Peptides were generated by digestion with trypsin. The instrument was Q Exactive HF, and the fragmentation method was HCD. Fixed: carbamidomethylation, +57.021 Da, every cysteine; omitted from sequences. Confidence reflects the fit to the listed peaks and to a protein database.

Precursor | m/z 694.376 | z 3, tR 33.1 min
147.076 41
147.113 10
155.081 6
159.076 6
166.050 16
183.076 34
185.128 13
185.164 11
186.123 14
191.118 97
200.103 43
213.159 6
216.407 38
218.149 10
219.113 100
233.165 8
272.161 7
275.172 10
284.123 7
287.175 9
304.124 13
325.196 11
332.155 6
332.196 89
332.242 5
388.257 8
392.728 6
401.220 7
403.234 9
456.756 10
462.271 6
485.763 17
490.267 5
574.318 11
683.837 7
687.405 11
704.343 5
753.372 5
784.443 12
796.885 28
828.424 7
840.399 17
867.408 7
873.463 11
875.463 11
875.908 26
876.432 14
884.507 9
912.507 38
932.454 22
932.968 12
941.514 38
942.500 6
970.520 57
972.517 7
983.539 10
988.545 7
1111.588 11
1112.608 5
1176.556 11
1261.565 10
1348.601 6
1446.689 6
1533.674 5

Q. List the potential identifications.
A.
* AQPARPPPPAQPGEIGEAVAK (prob. 99%)

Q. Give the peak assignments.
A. y1 = 147.113 | b2-NH3 = 183.076 | b2 = 200.103 | y2 = 218.149 | int(PGE) = 284.123 | int(PAR) = 325.196 | y4 = 388.257 | b9++ = 456.756 | y10++ = 485.763 | y6 = 574.318 | y7 = 687.405 | y9 = 873.463 | a9 = 884.507 | b9 = 912.507 | y19++ = 941.514 | y10 = 970.520 | b10 = 983.539 | b11 = 1111.588